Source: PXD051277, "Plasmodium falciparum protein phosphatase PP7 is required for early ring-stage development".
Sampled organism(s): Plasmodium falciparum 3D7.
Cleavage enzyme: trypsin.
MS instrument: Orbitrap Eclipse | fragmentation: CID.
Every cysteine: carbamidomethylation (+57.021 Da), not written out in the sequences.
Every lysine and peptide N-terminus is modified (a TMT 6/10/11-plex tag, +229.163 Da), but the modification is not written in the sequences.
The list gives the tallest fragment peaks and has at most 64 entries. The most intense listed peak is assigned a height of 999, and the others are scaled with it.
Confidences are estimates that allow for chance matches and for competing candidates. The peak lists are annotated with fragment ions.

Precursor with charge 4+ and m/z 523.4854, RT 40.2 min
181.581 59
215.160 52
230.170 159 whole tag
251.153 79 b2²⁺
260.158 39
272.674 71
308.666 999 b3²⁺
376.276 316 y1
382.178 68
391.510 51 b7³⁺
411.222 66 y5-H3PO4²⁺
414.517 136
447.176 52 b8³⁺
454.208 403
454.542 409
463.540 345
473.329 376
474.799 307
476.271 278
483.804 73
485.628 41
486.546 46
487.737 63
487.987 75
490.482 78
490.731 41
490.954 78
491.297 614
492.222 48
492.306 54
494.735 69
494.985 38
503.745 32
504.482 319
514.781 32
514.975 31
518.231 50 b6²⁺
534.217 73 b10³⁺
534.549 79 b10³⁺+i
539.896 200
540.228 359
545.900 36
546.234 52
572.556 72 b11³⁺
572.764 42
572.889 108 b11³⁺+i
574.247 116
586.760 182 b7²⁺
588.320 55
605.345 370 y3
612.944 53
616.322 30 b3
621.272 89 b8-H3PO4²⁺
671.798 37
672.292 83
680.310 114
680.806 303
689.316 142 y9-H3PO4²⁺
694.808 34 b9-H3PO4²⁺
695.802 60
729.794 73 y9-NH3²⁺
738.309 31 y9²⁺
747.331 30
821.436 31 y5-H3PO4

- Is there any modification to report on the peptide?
  Yes, the peptide carries phosphorylation on S8.

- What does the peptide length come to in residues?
  12 amino acid residues.

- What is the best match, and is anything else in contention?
  RDDQMCHS[Phospho]FNDK - almost certain

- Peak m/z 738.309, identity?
  The signal at m/z 738.309 is annotated y9²⁺: the last 9 residues (QMCHSFNDK), charge 2+.

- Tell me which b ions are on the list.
  b2, b3, b6, b7, b8, b10 and b11.

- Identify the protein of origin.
  Aspartyl aminopeptidase (M18AAP, Q8I2J3), residues 221 to 232.